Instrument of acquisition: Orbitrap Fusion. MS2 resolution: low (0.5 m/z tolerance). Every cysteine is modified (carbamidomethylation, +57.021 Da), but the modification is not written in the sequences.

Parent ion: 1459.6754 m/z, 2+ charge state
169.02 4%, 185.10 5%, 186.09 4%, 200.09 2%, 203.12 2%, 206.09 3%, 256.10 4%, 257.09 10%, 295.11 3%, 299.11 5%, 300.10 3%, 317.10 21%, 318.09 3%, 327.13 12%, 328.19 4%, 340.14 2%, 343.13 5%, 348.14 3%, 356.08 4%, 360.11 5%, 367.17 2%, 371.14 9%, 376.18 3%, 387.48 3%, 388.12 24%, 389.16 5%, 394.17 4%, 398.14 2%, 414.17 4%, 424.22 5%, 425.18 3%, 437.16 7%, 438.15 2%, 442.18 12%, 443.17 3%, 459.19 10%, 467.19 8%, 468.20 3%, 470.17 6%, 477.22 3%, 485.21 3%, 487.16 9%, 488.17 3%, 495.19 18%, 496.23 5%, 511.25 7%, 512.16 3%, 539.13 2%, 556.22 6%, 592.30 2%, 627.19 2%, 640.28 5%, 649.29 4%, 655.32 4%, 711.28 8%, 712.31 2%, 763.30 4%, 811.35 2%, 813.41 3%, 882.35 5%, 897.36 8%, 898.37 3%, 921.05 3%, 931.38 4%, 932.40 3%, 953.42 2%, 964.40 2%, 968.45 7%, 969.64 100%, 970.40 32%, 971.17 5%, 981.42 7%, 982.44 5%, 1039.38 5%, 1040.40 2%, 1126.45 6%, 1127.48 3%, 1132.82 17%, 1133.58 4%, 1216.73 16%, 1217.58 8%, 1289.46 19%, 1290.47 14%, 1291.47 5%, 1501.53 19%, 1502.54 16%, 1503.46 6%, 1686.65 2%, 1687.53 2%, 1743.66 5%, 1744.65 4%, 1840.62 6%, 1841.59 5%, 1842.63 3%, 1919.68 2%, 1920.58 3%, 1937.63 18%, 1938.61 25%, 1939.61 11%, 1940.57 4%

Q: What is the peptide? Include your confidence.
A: MGQAVPAPTGAPPGGQPDYSAAWAEYYR[Label:13C(6)15N(4)]
Chance of being right: 0.99

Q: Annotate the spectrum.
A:
- 185.10: y1
- 299.11: b3-H2O
- 317.10: b3
- 348.14: y2
- 360.11: a4
- 371.14: b4-NH3
- 388.12: b4
- 389.16: b4 isotope
- 459.19: a5
- 470.17: b5-NH3
- 487.16: b5
- 488.17: b5 isotope
- 511.25: y3
- 512.16: y3 isotope
- 556.22: a6
- 627.19: a7
- 640.28: y4
- 655.32: b7
- 711.28: y5
- 712.31: y5 isotope
- 882.35: a10
- 897.36: y6
- 898.37: y6 isotope
- 921.05: y16++
- 953.42: a11
- 964.40: b11-NH3
- 968.45: y7
- 969.64: y17++
- 981.42: b11
- 982.44: b11 isotope
- 1039.38: y8
- 1040.40: y8 isotope
- 1126.45: y9
- 1127.48: y9 isotope
- 1132.82: y21++
- 1216.73: y23++
- 1289.46: y10
- 1290.47: y10 isotope
- 1501.53: y12
- 1502.54: y12 isotope
- 1686.65: y14
- 1687.53: y14 isotope
- 1743.66: y15
- 1744.65: y15 isotope
- 1937.63: y17
- 1938.61: y17 isotope

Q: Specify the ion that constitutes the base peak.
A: Ion: y17++. m/z: 969.64. Corresponds to the last 17 residues (PPGGQPDYSAAWAEYYR), charge 2+.

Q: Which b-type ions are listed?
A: b3, b4, b5, b7 and b11.